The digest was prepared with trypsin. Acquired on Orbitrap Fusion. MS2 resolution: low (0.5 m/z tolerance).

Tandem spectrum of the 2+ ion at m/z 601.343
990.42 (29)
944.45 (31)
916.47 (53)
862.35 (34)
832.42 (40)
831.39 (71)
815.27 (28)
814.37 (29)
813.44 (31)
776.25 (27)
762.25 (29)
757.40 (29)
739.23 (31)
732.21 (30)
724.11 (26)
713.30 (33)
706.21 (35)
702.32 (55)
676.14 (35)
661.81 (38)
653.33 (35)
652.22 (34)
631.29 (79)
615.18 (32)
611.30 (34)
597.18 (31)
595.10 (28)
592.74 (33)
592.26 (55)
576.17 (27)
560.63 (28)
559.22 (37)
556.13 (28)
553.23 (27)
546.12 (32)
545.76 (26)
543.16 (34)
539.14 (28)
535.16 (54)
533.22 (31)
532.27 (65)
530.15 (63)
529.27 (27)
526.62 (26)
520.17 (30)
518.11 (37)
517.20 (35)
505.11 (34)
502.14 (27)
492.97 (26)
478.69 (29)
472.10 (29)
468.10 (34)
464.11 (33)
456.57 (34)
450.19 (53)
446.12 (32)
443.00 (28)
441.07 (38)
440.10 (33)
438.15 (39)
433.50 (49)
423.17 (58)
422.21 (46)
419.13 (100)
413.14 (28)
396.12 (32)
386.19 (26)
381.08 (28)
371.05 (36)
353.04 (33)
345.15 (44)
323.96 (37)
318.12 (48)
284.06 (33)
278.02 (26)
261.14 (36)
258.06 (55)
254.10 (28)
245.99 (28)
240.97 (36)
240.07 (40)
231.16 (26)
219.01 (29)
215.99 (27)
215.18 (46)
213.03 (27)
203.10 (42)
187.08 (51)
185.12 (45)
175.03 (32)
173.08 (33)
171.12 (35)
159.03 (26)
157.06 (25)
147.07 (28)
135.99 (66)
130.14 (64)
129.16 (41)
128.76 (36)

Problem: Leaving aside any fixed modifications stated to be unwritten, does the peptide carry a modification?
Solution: No, nothing to report.

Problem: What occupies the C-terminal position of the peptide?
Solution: It is lysine (K).

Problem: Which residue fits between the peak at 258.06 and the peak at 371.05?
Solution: A gap of 112.99 fits leucine or isoleucine (L/I), residue mass 113.08.

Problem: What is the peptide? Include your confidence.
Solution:
1. QELSIVITGNK [99%]

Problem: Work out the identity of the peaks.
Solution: y1 147.07; y2 261.14; y3 318.12; y4 419.13; y5 532.27; y6 631.29; y8 831.39; y9 944.45; b2 258.06; b3 371.05; b2-H2O 240.07; b5-H2O 553.23; p-H2O++ 592.26; y8 M+1 832.42

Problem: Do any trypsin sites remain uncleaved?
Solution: Zero.

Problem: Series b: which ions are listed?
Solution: b2 and b3.